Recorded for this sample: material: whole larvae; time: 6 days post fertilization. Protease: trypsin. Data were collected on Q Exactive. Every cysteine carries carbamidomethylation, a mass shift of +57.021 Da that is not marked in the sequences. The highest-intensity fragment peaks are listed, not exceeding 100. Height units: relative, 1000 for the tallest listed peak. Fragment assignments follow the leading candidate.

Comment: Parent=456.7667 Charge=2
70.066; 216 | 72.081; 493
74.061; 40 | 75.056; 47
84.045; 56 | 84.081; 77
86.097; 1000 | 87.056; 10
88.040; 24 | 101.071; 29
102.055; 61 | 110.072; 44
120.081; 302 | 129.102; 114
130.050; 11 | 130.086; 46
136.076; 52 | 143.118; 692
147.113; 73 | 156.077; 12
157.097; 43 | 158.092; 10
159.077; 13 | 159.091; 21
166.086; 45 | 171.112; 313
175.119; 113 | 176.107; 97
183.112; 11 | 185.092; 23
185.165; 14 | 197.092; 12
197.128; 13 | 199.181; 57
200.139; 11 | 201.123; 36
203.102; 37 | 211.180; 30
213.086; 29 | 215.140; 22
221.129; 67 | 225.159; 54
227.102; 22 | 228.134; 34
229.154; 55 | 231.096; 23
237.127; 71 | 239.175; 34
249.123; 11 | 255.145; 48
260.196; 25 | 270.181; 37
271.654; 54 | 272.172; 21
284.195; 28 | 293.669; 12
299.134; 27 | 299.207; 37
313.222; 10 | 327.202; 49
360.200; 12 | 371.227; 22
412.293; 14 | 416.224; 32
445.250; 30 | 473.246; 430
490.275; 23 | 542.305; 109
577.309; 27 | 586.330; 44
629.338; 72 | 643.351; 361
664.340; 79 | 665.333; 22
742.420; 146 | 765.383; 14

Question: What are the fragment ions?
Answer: 175.119: y1 +R, 445.250: y5, 542.305: y6 +P, 271.654: y6^2, 629.338: y7 +S, 742.420: y8 +L, 171.112: b2 +GL, 284.195: b3 +L, 371.227: b4 +S, 158.092: y1-NH3, 143.118: a2, 157.097: int(SP-CO), 183.112: int(LS-H2O), 185.092: int(SP), 201.123: int(LS), 70.066: imm P, 86.097: imm L/I

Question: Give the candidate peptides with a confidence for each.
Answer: GLLSPAAGAR
Estimated confidence: 98%
Other possibilities: none

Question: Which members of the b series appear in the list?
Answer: b2, b3 and b4.

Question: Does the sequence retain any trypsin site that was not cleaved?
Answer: Zero.